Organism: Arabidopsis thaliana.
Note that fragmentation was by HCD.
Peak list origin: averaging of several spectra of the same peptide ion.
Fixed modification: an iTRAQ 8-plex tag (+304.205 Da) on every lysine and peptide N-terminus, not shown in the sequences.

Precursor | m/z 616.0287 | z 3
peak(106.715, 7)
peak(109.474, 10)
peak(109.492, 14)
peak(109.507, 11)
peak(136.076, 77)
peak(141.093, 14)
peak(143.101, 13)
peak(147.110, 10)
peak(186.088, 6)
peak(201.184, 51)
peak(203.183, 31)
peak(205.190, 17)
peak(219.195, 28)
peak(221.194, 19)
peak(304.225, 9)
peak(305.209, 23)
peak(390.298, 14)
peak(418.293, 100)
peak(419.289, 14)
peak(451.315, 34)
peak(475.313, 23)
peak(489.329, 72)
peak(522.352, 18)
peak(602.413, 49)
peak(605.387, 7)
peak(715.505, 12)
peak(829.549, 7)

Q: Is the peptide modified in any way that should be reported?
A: Yes, the peptide is modified: oxidation on M9.

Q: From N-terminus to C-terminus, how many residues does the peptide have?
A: 11 residues long.

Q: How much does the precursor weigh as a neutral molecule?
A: 1845.064 Da. Working: subtract the proton mass 1.00728 from the m/z, then multiply by 3.

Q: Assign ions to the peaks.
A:
451.315,y1 +K
522.352,y2 +A
418.293,b1 +I
489.329,b2 +A
602.413,b3 +I
715.505,b4 +L
605.387,y3-CH4SO
390.298,a1
186.088,NA internal
136.076,imm(Y)
305.209,intact tag
419.289,b1 13C

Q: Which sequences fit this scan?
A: {"IAILNANYM[Oxidation]AK": "almost certain"}

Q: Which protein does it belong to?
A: Glycine dehydrogenase (decarboxylating) 1, mitochondrial (GLDP1, Q94B78), residues 855 to 865 (not unique: other genes encoding it, 1).